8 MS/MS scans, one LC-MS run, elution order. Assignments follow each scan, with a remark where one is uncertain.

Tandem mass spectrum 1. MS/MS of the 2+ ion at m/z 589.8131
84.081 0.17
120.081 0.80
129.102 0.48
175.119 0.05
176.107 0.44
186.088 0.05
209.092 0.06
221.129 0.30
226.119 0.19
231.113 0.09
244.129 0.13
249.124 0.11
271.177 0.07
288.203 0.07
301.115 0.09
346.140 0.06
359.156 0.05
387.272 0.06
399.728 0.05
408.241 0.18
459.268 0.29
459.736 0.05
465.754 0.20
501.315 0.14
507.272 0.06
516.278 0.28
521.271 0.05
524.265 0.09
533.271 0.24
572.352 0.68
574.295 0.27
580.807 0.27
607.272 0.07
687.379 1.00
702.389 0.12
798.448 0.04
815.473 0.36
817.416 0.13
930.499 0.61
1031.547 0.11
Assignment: FTDKDANVRL, near certain
PTMs: none
Precursor error: +2.1 ppm
Protein's organism: Homo sapiens
Observed mass: 1177.612 Da
Matched peaks:
84.081 0.17 Imm-K-17
120.081 0.80 Imm-F
129.102 0.48 ?
175.119 0.05 ?
176.107 0.44 ?
186.088 0.05 internal AN
209.092 0.06 ?
221.129 0.30 a2
226.119 0.19 ?
231.113 0.09 b2-18
244.129 0.13 internal DK
249.124 0.11 b2
271.177 0.07 y2-17
288.203 0.07 y2
301.115 0.09 internal DAN
346.140 0.06 b3-18
359.156 0.05 internal DKD
387.272 0.06 y3
399.728 0.05 y7-17^2
408.241 0.18 y7^2
459.268 0.29 ?
459.736 0.05 ?
465.754 0.20 y8^2
501.315 0.14 y4
507.272 0.06 y9-18^2
516.278 0.28 y9^2
521.271 0.05 ?
524.265 0.09 b9^2
533.271 0.24 ?
572.352 0.68 y5
574.295 0.27 ?
580.807 0.27 precursor-18^2
607.272 0.07 b5
687.379 1.00 y6
702.389 0.12 ?
798.448 0.04 y7-17
815.473 0.36 y7
817.416 0.13 ?
930.499 0.61 y8
1031.547 0.11 y9

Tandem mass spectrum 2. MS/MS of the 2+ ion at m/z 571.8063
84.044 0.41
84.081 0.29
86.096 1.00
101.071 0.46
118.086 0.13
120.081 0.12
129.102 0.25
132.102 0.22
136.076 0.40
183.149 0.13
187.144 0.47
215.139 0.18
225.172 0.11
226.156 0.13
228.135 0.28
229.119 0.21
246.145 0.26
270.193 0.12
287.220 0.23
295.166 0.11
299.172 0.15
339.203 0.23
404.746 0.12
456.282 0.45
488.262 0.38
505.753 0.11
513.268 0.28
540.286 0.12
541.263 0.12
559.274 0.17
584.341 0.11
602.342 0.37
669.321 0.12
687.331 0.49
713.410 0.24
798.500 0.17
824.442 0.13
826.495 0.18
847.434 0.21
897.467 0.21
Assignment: TLQSEQPLQV, near certain
PTMs: none
Precursor error: +0.1 ppm
Protein's organism: Homo sapiens
Observed mass: 1141.598 Da
Matched peaks:
84.044 0.41 Imm-E-18
84.081 0.29 ?
86.096 1.00 Imm-L/I
101.071 0.46 Imm-Q
118.086 0.13 y1
120.081 0.12 ?
129.102 0.25 ?
132.102 0.22 ?
136.076 0.40 ?
183.149 0.13 ?
187.144 0.47 a2
215.139 0.18 b2
225.172 0.11 ?
226.156 0.13 ?
228.135 0.28 y2-18
229.119 0.21 y2-17
246.145 0.26 y2
270.193 0.12 ?
287.220 0.23 ?
295.166 0.11 ?
299.172 0.15 ?
339.203 0.23 internal QPL
404.746 0.12 ?
456.282 0.45 y4
488.262 0.38 ?
505.753 0.11 ?
513.268 0.28 ?
540.286 0.12 ?
541.263 0.12 b5-18
559.274 0.17 b5
584.341 0.11 y5
602.342 0.37 ?
669.321 0.12 b6-18
687.331 0.49 b6
713.410 0.24 ?
798.500 0.17 ?
824.442 0.13 ?
826.495 0.18 ?
847.434 0.21 ?
897.467 0.21 b8

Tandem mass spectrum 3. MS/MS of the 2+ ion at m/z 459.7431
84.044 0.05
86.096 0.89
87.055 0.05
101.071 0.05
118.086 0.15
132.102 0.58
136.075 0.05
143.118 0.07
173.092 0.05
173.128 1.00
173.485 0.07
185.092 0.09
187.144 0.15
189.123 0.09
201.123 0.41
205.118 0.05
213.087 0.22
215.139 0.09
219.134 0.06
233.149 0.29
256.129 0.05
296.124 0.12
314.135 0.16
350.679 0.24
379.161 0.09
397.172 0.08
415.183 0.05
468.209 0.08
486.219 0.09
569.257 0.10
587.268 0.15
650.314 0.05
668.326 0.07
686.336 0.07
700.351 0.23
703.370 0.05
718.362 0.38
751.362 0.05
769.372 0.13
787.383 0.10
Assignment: SLPDTTATL, likely; SEPTATLLS, long shot
Different peptides fit this precursor.
Observed mass: 917.472 Da
Matched peaks (best match):
84.044 0.05 ?
86.096 0.89 Imm-L/I
87.055 0.05 ?
101.071 0.05 ?
118.086 0.15 ?
132.102 0.58 y1
136.075 0.05 ?
143.118 0.07 ?
173.092 0.05 internal TA
173.128 1.00 a2
173.485 0.07 ?
185.092 0.09 internal PD-28
187.144 0.15 ?
189.123 0.09 ?
201.123 0.41 b2
205.118 0.05 ?
213.087 0.22 internal PD
215.139 0.09 y2-18
219.134 0.06 ?
233.149 0.29 y2
256.129 0.05 ?
296.124 0.12 internal PDT-18
314.135 0.16 internal PDT
350.679 0.24 ?
379.161 0.09 ?
397.172 0.08 ?
415.183 0.05 internal PDTT
468.209 0.08 ?
486.219 0.09 internal PDTTA
569.257 0.10 ?
587.268 0.15 internal PDTTAT
650.314 0.05 ?
668.326 0.07 b7-18
686.336 0.07 b7
700.351 0.23 y7-18
703.370 0.05 ?
718.362 0.38 y7
751.362 0.05 ?
769.372 0.13 b8-18
787.383 0.10 b8

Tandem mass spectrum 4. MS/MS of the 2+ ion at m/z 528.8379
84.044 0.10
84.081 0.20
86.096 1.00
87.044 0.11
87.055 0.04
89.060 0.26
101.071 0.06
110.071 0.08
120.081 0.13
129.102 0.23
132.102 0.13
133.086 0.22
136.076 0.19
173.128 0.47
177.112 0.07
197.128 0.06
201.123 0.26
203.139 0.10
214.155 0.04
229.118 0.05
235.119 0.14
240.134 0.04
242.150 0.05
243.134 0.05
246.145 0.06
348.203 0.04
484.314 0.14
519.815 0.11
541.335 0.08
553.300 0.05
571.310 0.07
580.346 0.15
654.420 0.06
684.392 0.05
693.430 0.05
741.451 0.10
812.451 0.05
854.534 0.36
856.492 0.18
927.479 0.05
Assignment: SLLKLGEILA, very likely
PTMs: none
Precursor error: +2.1 ppm
Protein's organism: Homo sapiens
Observed mass: 1055.661 Da
Matched peaks:
84.044 0.10 Imm-E-18
84.081 0.20 Imm-K-17
86.096 1.00 Imm-L/I
87.044 0.11 ?
87.055 0.04 ?
89.060 0.26 ?
101.071 0.06 ?
110.071 0.08 ?
120.081 0.13 ?
129.102 0.23 ?
132.102 0.13 ?
133.086 0.22 ?
136.076 0.19 ?
173.128 0.47 a2
177.112 0.07 ?
197.128 0.06 ?
201.123 0.26 b2
203.139 0.10 y2
214.155 0.04 ?
229.118 0.05 ?
235.119 0.14 ?
240.134 0.04 ?
242.150 0.05 ?
243.134 0.05 internal EI
246.145 0.06 ?
348.203 0.04 ?
484.314 0.14 b9^2
519.815 0.11 ?
541.335 0.08 ?
553.300 0.05 ?
571.310 0.07 ?
580.346 0.15 ?
654.420 0.06 ?
684.392 0.05 ?
693.430 0.05 ?
741.451 0.10 b7
812.451 0.05 ?
854.534 0.36 b8
856.492 0.18 ?
927.479 0.05 ?

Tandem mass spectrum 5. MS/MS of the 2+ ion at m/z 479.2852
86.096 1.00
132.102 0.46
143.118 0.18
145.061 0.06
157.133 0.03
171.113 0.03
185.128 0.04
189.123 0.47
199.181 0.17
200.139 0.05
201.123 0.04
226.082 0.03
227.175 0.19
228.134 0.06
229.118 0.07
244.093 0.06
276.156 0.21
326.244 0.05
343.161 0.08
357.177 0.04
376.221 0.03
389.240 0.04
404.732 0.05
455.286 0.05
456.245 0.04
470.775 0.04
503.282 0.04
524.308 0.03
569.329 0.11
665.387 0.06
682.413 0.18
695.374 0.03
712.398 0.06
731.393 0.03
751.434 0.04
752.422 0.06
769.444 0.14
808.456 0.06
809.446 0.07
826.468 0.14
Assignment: LLVENISGL, near certain
PTMs: none
Precursor error: +1.7 ppm
Protein's organism: Homo sapiens
Observed mass: 956.556 Da
Matched peaks:
86.096 1.00 Imm-L/I
132.102 0.46 y1
143.118 0.18 ?
145.061 0.06 internal SG
157.133 0.03 ?
171.113 0.03 y2-18
185.128 0.04 ?
189.123 0.47 y2
199.181 0.17 a2
200.139 0.05 internal NI-28
201.123 0.04 internal IS
226.082 0.03 internal EN-18
227.175 0.19 b2
228.134 0.06 internal NI
229.118 0.07 internal VE
244.093 0.06 internal EN
276.156 0.21 y3
326.244 0.05 b3
343.161 0.08 internal VEN
357.177 0.04 internal ENI
376.221 0.03 ?
389.240 0.04 y4
404.732 0.05 ?
455.286 0.05 b4
456.245 0.04 internal LVEN
470.775 0.04 precursor-17^2
503.282 0.04 y5
524.308 0.03 ?
569.329 0.11 b5
665.387 0.06 b6-17
682.413 0.18 b6
695.374 0.03 ?
712.398 0.06 ?
731.393 0.03 y7
751.434 0.04 b7-18
752.422 0.06 b7-17
769.444 0.14 b7
808.456 0.06 b8-18
809.446 0.07 b8-17
826.468 0.14 b8

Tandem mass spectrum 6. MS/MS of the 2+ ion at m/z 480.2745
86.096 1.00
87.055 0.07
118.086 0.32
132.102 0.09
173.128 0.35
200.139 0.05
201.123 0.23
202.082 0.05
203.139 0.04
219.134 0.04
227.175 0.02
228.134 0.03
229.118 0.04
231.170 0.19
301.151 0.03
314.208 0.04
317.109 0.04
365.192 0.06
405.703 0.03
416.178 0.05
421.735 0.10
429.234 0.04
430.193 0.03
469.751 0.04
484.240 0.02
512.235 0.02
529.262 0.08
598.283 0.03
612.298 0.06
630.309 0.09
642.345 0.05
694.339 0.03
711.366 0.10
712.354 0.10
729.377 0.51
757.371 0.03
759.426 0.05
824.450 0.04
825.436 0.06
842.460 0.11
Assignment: SLLDSNVLV, near certain
PTMs: none
Precursor error: +1.0 ppm
Protein's organism: Homo sapiens
Observed mass: 958.534 Da
Matched peaks:
86.096 1.00 Imm-L/I
87.055 0.07 Imm-N
118.086 0.32 y1
132.102 0.09 ?
173.128 0.35 a2
200.139 0.05 ?
201.123 0.23 b2
202.082 0.05 internal SN
203.139 0.04 ?
219.134 0.04 ?
227.175 0.02 internal LL
228.134 0.03 ?
229.118 0.04 internal LD
231.170 0.19 y2
301.151 0.03 internal SNV
314.208 0.04 b3
317.109 0.04 internal DSN
365.192 0.06 ?
405.703 0.03 ?
416.178 0.05 internal DSNV
421.735 0.10 ?
429.234 0.04 b4
430.193 0.03 internal LDSN
469.751 0.04 ?
484.240 0.02 ?
512.235 0.02 ?
529.262 0.08 ?
598.283 0.03 ?
612.298 0.06 b6-18
630.309 0.09 b6
642.345 0.05 ?
694.339 0.03 ?
711.366 0.10 b7-18
712.354 0.10 b7-17
729.377 0.51 b7
757.371 0.03 ?
759.426 0.05 y7
824.450 0.04 b8-18
825.436 0.06 b8-17
842.460 0.11 b8

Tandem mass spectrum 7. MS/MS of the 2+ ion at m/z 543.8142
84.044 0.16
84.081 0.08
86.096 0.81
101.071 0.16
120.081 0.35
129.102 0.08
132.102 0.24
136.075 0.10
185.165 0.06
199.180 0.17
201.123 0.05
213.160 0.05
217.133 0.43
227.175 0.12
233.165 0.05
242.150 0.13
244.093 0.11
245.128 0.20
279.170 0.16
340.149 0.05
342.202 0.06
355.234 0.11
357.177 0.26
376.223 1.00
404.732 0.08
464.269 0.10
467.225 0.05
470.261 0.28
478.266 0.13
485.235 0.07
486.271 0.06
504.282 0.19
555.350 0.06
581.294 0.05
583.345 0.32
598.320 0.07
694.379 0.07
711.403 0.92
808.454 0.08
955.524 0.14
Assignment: ILQDLQPFL, near certain
PTMs: none
Precursor error: +1.6 ppm
Protein's organism: Homo sapiens
Observed mass: 1085.614 Da
Matched peaks:
84.044 0.16 Imm-Q-17
84.081 0.08 ?
86.096 0.81 Imm-L/I
101.071 0.16 Imm-Q
120.081 0.35 Imm-F
129.102 0.08 ?
132.102 0.24 y1
136.075 0.10 ?
185.165 0.06 ?
199.180 0.17 a2
201.123 0.05 ?
213.160 0.05 ?
217.133 0.43 internal PF-28
227.175 0.12 b2
233.165 0.05 ?
242.150 0.13 internal LQ
244.093 0.11 internal QD
245.128 0.20 internal PF
279.170 0.16 y2
340.149 0.05 ?
342.202 0.06 ?
355.234 0.11 b3
357.177 0.26 internal LQD
376.223 1.00 y3
404.732 0.08 ?
464.269 0.10 ?
467.225 0.05 ?
470.261 0.28 b4
478.266 0.13 ?
485.235 0.07 internal QDLQ
486.271 0.06 y4-18
504.282 0.19 y4
555.350 0.06 a5
581.294 0.05 ?
583.345 0.32 b5
598.320 0.07 ?
694.379 0.07 b6-17
711.403 0.92 b6
808.454 0.08 b7
955.524 0.14 b8

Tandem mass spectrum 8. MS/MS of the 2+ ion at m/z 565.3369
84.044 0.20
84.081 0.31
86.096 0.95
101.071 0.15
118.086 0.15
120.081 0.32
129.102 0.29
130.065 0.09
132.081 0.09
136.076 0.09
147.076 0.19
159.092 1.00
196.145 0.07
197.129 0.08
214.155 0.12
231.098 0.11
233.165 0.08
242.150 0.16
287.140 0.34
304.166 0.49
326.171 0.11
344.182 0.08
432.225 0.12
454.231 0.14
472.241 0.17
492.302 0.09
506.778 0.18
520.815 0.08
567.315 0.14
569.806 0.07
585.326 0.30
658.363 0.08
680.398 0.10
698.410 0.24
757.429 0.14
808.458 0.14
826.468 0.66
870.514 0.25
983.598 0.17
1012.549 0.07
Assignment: KLGDLMVLLGA, near certain
PTMs: none
Precursor error: +1.4 ppm
Protein's organism: Homo sapiens
Observed mass: 1128.659 Da
Matched peaks:
84.044 0.20 ?
84.081 0.31 Imm-K-17
86.096 0.95 Imm-L/I
101.071 0.15 ?
118.086 0.15 ?
120.081 0.32 ?
129.102 0.29 ?
130.065 0.09 ?
132.081 0.09 ?
136.076 0.09 ?
147.076 0.19 y2
159.092 1.00 ?
196.145 0.07 ?
197.129 0.08 ?
214.155 0.12 ?
231.098 0.11 ?
233.165 0.08 ?
242.150 0.16 ?
287.140 0.34 ?
304.166 0.49 ?
326.171 0.11 ?
344.182 0.08 ?
432.225 0.12 ?
454.231 0.14 ?
472.241 0.17 ?
492.302 0.09 b9^2
506.778 0.18 ?
520.815 0.08 b10^2
567.315 0.14 ?
569.806 0.07 ?
585.326 0.30 ?
658.363 0.08 b6
680.398 0.10 ?
698.410 0.24 ?
757.429 0.14 b7
808.458 0.14 ?
826.468 0.66 ?
870.514 0.25 b8
983.598 0.17 b9
1012.549 0.07 ?
Probable second peptide in the scan: QITEIIQWV (2+), giving y1 118.09, b2 242.15, y2 304.17, y3 432.23, b4 472.24, b5 585.33, b6 698.41, b7 826.47, b8 1012.55

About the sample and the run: Organism of origin: Homo sapiens. The sample: run type: fraction series; strain: SK-N-MC expressing HLA-A*02:01; material: cells; health: Ewing sarcoma; treatment: interferon gamma; dose: 100 IU/mL; time: 24 h; extract: HLA class I peptides (bb7.2 immunoprecipitation); fraction: 6. Data were acquired on peptides that had not been treated with a protease. Acquired on Orbitrap Fusion with HCD.